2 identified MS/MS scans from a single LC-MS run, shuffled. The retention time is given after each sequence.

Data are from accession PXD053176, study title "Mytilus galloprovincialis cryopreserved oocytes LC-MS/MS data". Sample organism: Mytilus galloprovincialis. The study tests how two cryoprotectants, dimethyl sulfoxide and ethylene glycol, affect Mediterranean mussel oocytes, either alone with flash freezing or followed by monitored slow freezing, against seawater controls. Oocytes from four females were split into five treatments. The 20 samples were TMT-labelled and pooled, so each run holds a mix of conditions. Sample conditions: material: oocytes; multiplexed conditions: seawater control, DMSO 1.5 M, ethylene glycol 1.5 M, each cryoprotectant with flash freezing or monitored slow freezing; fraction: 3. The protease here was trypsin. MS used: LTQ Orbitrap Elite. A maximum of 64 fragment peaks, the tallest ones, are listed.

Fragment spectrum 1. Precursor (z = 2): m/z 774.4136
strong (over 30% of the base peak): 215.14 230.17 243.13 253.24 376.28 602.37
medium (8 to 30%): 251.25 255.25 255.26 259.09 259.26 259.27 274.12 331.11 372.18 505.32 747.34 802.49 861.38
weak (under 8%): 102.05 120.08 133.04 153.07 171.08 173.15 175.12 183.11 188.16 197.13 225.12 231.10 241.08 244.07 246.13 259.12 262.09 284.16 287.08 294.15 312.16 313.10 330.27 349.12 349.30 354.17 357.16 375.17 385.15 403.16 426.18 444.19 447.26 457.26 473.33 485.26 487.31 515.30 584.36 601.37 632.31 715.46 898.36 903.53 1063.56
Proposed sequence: IEELC(cam)TSIPEK(tmt), 99%
Peak labels: {"imm. E": 102.05, "imm. C(cam)": 133.04, "a2": 215.14, "b2-H2O": 225.12, "intact tag": 230.17, "internal EE-CO": 231.10, "internal EE-H2O": 241.08, "b2": 243.13, "internal C(cam)T-H2O": 244.07, "internal LC(cam)-CO": 246.13, "internal EE": 259.09, "internal C(cam)T": 262.09, "internal LC(cam)": 274.12, "internal C(cam)TS-H2O": 331.11, "internal C(cam)TS": 349.12, "b3-H2O": 354.17, "internal LC(cam)T-H2O": 357.16, "b3": 372.18, "internal LC(cam)T": 375.17, "y1": 376.28, "internal ELC(cam)-H2O": 385.15, "internal ELC(cam)": 403.16, "a4": 457.26, "b4": 485.26, "y2-H2O": 487.31, "y2": 505.32, "y3-H2O": 584.36, "y3": 602.37, "y4": 715.46, "y5": 802.49, "y6": 903.53, "y7": 1063.56}
Retention time: 102.9 min

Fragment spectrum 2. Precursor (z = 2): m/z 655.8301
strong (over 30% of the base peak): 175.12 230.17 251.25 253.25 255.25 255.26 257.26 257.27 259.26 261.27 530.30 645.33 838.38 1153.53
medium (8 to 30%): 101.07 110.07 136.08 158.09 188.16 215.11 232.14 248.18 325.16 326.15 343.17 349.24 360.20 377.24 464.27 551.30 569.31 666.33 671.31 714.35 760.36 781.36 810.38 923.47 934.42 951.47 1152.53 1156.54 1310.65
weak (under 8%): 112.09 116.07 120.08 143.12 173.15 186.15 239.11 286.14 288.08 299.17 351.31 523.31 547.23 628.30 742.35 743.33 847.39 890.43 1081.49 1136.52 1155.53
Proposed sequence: (tmt)-FSSN(deam)N(deam)GIQGR, 99%
Peak labels: {"imm. Q": 101.07, "imm. R-NH3": 112.09, "imm. F": 120.08, "y1-NH3": 158.09, "y1": 175.12, "y2-NH3": 215.11, "intact tag": 230.17, "y2": 232.14, "internal N(deam)GI": 286.14, "internal N(deam)N(deam)G": 288.08, "internal GIQ": 299.17, "y3-NH3": 343.17, "a1": 349.24, "y3": 360.20, "b1": 377.24, "b2": 464.27, "a3": 523.31, "y5": 530.30, "b3": 551.30, "y6-NH3": 628.30, "y6": 645.33, "b4": 666.33, "y7-NH3": 743.33, "y7": 760.36, "b5": 781.36, "a6": 810.38, "b6": 838.38, "y8": 847.39, "a7": 923.47, "y9": 934.42, "b7": 951.47, "precursor": 1310.65}
Retention time: 83.3 min